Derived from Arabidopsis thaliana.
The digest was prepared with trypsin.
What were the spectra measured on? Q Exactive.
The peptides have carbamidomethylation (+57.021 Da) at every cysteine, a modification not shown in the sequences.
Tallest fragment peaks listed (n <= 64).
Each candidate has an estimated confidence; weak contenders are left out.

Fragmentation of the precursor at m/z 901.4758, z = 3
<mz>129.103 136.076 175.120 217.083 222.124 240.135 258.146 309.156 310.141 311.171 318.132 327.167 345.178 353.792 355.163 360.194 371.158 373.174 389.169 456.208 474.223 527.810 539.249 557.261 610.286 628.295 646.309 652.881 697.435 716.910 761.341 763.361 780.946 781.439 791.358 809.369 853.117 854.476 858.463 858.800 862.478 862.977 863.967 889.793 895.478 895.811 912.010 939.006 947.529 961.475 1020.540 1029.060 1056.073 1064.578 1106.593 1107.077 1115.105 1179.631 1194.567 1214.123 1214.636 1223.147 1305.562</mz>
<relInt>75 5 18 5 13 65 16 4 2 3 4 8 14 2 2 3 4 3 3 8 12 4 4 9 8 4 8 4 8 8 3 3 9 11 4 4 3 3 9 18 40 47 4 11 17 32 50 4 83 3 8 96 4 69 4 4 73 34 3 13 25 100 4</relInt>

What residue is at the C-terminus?
Arginine (R)

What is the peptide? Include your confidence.
1. EKSETAYAVYQQHLSNRPVNVLR (prob. 99%)

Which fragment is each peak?
136.076 Y immonium | 175.120 y1 | 217.083 internal SE | 240.135 b2-H2O | 258.146 b2 | 311.171 internal PVN | 318.132 internal SET | 327.167 b3-H2O | 345.178 b3 | 389.169 internal SETA | 456.208 b4-H2O | 474.223 b4 | 527.810 y9^2 | 557.261 b5-H2O | 628.295 b6-H2O | 646.309 b6 | 652.881 y11^2 | 697.435 y6 | 716.910 y12^2 | 780.946 y13^2 | 791.358 b7-H2O | 809.369 b7 | 858.463 y22^3 | 858.800 y22^3 M+1 | 862.478 y14^2 | 862.977 y14^2 M+1 | 895.478 precursor-H2O^3 | 895.811 precursor-NH3^3 | 912.010 y15^2 | 939.006 y16-NH3^2 | 947.529 y16^2 | 961.475 b9-H2O | 1020.540 y17-NH3^2 | 1029.060 y17^2 | 1056.073 y18-NH3^2 | 1064.578 y18^2 | 1106.593 y19-NH3^2 | 1115.105 y19^2 | 1179.631 y20^2 | 1214.123 y21-H2O^2 | 1214.636 y21-NH3^2 | 1223.147 y21^2